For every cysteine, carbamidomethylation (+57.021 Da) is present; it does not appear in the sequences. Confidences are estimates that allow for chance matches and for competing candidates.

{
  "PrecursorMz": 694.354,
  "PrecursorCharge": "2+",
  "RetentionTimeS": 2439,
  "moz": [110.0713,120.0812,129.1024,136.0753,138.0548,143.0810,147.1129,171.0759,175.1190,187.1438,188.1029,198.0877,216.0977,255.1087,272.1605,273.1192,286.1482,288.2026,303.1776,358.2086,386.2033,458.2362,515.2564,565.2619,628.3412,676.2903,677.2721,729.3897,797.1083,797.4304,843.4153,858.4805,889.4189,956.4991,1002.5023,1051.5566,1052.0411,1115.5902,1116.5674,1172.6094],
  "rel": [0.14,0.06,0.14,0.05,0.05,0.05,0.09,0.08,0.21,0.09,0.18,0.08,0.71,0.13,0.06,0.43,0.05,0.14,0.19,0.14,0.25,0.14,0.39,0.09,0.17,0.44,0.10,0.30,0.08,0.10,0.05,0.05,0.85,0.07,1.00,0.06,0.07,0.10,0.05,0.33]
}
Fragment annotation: {"175.1190": "y1 +R", "458.2362": "y4 +PAS[Formyl]", "515.2564": "y5 +G", "628.3412": "y6 +I", "729.3897": "y7 +T", "889.4189": "y8 +C", "1002.5023": "y9 +I", "1115.5902": "y10 +I", "1172.6094": "y11 +G", "216.0977": "b2 +NT", "273.1192": "b3 +G", "386.2033": "b4 +I", "198.0877": "b2-18", "255.1087": "b3-18", "188.1029": "a2", "358.2086": "a4", "272.1605": "int TGI"}
Putative peptide: NTGIICTIGPAS[Formyl]R
Confidence: probable
Modified residues: formylation on S12; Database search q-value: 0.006; Observed mass: 1386.693 Da; Order not fixed by the main ion series: N1-T2, P10-S12

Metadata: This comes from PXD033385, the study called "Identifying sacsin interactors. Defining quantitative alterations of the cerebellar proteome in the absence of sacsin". The study covers Homo sapiens and Mus musculus. Proteolysis was carried out with trypsin. MS2 fragmentation method: HCD.